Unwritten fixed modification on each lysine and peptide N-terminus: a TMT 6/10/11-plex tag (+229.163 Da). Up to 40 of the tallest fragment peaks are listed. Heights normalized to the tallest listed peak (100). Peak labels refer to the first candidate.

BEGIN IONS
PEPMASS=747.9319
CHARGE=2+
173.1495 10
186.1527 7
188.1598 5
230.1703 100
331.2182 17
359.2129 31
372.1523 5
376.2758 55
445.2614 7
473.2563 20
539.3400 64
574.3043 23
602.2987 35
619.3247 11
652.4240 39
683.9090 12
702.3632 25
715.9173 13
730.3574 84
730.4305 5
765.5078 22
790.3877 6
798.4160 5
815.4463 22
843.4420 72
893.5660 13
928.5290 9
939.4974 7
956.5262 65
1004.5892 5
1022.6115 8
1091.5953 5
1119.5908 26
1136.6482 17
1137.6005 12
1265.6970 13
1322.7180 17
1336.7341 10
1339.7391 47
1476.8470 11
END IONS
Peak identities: 376.2758 = y1 | 539.3400 = y2 | 652.4240 = y3 | 765.5078 = y4 | 893.5660 = y5 | 1022.6115 = y6 | 1136.6482 = y7 | 359.2129 = b1 | 473.2563 = b2 | 602.2987 = b3 | 730.3574 = b4 | 843.4420 = b5 | 956.5262 = b6 | 1119.5908 = b7 | 939.4974 = b6-NH3 | 331.2182 = a1 | 445.2614 = a2 | 574.3043 = a3 | 702.3632 = a4 | 815.4463 = a5 | 928.5290 = a6 | 1091.5953 = a7 | 372.1523 = NEQ internal | 230.1703 = whole tag
Sequence: ENEQLLYK
Certainty: near certain, 99%
Precursor mass error: -0.2 ppm; Share of listed intensity explained: 80%; Backbone bonds with an ion: 7 of 7

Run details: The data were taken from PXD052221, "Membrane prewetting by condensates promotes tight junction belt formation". The analysed material came from Canis lupus familiaris. Recorded for this sample: strain: MDCK-II. The proteins were cleaved with trypsin. Note that the instrument was Orbitrap Fusion Lumos.